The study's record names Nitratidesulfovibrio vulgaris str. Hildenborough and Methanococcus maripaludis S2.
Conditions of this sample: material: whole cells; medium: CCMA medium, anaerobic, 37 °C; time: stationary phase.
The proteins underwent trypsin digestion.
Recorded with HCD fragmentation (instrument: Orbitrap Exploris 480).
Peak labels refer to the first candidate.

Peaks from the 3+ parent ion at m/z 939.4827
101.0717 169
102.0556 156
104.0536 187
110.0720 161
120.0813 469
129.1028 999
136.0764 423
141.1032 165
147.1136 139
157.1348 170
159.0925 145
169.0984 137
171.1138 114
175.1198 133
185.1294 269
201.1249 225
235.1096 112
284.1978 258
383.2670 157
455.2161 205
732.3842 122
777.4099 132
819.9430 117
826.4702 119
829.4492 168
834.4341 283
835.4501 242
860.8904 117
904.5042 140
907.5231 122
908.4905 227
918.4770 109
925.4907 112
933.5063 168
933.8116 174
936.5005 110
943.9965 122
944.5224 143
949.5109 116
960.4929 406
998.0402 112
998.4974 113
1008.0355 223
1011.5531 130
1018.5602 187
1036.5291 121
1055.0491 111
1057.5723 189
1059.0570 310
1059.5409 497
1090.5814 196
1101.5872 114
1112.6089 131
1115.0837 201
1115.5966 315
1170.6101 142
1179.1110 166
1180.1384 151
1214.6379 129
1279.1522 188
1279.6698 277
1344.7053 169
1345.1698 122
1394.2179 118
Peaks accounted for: {"y1 +R": 175.1198, "y16^2": 908.4905, "y17^2 +A": 943.9965, "y18^2 +Q": 1008.0355, "y19^2 +V": 1057.5723, "y20^2 +D": 1115.0837, "y21^2 +Q": 1179.1110, "y22^2 +A": 1214.6379, "y23^2 +E": 1279.1522, "b15^2": 819.9430, "y21-NH3^2": 1170.6101, "b20-NH3^2": 1055.0491, "precursor-NH3^3": 933.8116, "imm Q": 101.0717, "imm E": 102.0556, "imm M": 104.0536}
Proposed peptide: KMEAQDVQAIVNLVVMAVEGMDRNR
Reliability: 90%
Elemental formula: C117H202N36O38S3; Share of listed intensity explained: 21%; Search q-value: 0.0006; Organism: Nitratidesulfovibrio vulgaris; Measured neutral mass: 2815.426 Da; Order not fixed by the main ion series: K1-M2, I10-V15, M16-N24